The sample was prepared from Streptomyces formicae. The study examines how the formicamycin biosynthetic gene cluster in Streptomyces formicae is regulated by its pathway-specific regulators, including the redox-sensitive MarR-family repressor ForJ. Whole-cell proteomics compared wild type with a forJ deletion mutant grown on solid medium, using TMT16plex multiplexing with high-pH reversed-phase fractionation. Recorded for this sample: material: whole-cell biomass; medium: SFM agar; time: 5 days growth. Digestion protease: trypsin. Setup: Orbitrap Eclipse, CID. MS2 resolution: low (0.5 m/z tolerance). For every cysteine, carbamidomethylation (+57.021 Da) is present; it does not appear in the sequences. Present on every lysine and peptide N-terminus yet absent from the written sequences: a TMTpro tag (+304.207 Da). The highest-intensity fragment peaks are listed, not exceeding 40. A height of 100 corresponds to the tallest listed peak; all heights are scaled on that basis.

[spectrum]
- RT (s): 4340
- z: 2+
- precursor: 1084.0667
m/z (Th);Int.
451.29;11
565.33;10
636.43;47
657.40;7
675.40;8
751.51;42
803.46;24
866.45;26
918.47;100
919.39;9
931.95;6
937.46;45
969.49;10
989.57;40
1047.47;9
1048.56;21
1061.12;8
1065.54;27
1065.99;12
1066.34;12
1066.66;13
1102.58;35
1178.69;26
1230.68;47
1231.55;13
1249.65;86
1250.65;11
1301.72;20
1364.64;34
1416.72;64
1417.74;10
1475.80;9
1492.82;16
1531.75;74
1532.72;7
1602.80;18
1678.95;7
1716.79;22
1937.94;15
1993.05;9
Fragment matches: 451.29 = y(1), 565.33 = y(2), 636.43 = y(3), 751.51 = y(4), 866.45 = y(5), 937.46 = y(6), 1065.54 = y(7), 1178.69 = y(8), 1249.65 = y(9), 1364.64 = y(10), 1492.82 = y(11), 1678.95 = y(12), 675.40 = b(3), 803.46 = b(4), 918.47 = b(5), 989.57 = b(6), 1102.58 = b(7), 1230.68 = b(8), 1301.72 = b(9), 1416.72 = b(10), 1531.75 = b(11), 1602.80 = b(12), 1716.79 = b(13), 1047.47 = y(7)-H2O, 1048.56 = y(7)-NH3, 1475.80 = y(11)-NH3, 657.40 = b(3)-H2O, 919.39 = b(5) isotope, 1231.55 = b(8) isotope, 1250.65 = y(9) isotope, 1417.74 = b(10) isotope, 1532.72 = b(11) isotope
Rank 1: PSWQDALQADDANK (near certain, 99%)
PTMs: only the fixed ones | Molecular formula: C82[13C]14H149N21[15N]4O31 | Calculated mass: 2166.1202 Da | Matched intensity: 92% | Cleavages seen: 12 of 13 | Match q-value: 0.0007 | Residues the ladder does not order: P1-S2